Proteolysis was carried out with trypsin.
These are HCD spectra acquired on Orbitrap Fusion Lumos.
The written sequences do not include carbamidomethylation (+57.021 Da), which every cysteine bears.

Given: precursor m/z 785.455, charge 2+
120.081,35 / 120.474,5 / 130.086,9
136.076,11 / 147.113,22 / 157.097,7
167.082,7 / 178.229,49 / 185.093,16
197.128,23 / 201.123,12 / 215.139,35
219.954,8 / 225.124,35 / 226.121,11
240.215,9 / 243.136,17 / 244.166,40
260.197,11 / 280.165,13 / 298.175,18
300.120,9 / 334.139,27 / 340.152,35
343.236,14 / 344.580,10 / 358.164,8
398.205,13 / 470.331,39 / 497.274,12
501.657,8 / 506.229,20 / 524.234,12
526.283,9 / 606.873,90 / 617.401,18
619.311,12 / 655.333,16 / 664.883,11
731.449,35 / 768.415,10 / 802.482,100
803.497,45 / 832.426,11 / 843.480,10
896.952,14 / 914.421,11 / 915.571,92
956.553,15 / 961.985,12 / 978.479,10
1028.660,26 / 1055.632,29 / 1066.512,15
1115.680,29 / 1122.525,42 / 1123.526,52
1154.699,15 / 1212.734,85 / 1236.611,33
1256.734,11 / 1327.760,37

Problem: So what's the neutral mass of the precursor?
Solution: (m/z − 1.00728) × 2 = 1568.895 Da.

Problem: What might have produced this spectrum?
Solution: ELDPSLLANFPLLK
Confidence in the match: high
Other possibilities: -

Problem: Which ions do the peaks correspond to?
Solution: 802.482 y7 | 915.571 y8 | 606.873 y11++ | 1212.734 y11 | 470.331 y4 | 1327.760 y12 | 215.139 a2 | 120.081 imm F | 225.124 b2-H2O | 340.152 b3-H2O | 731.449 y6 | 1115.680 y10 | 1028.660 y9 | 147.113 y1 | 617.401 y5 | 298.175 internal PSL | 243.136 b2 | 185.093 internal PS | 655.333 b6 | 280.165 internal PSL-H2O | 201.123 internal SL | 524.234 b5-H2O | 260.197 y2 | 768.415 b7 | 300.120 internal DPS | 130.086 y1-NH3 | 358.164 b3 | 167.082 internal PS-H2O | 157.097 internal PS-CO